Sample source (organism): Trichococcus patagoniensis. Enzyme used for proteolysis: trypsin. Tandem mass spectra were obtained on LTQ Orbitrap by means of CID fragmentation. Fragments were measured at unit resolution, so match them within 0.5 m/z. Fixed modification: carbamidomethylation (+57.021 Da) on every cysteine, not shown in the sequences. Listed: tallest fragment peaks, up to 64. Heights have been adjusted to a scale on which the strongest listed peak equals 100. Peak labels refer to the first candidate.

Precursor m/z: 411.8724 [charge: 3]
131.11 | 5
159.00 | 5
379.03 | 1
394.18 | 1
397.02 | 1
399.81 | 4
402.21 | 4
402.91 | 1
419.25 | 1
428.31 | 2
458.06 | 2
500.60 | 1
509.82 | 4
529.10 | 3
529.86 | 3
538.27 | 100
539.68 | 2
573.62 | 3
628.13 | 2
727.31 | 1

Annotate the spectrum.
727.31  y6
428.31  y7++ +Q
509.82  y8++ +Y
538.27  y9++ +G
573.62  y10++ +A
159.00  b2 +SA
529.10  y9-H2O++
402.21  b8-H2O++
131.11  a2

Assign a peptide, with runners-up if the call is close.
SAGYQVNTTHR - 0.99

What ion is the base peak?
The ion observed at m/z 538.27 is y9++. It represents the last 9 residues (GYQVNTTHR), charge 2+.

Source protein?
UPF0042 nucleotide-binding protein (C8U37_106123, A0A2T5IME8), residues 274 to 284.

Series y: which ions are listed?
y6, y7, y8, y9 and y10.